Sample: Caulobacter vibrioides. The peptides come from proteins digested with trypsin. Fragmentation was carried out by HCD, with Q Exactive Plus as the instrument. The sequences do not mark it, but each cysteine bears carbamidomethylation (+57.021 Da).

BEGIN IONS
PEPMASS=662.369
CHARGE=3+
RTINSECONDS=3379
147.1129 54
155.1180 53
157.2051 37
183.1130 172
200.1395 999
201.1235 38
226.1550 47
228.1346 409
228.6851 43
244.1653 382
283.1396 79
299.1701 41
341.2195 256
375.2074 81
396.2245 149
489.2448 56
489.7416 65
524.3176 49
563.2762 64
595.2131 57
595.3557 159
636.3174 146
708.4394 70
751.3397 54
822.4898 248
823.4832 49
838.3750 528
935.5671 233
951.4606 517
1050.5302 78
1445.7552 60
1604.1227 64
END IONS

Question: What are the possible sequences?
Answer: NLLAKPANLVISDFNMPK
Reliability: 99%

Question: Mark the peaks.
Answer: y1 147.11, IS-H2O internal 183.11, a2 200.14, IS internal 201.12, y2-H2O 226.16, b2 228.13, y2 244.17, PAN internal 283.14, ANL internal 299.17, b3 341.22, y3 375.21, PANL internal 396.22, y4 489.24, y5 636.32, b7 708.44, y6 751.34, b8 822.49, y7 838.38, b9 935.57, y8 951.46, y9 1050.53, y13 1445.76

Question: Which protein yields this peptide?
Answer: Chemotaxis receiver domain protein cheYII (CCNA_00446, A0A0H3C4P3), residues 46 to 63.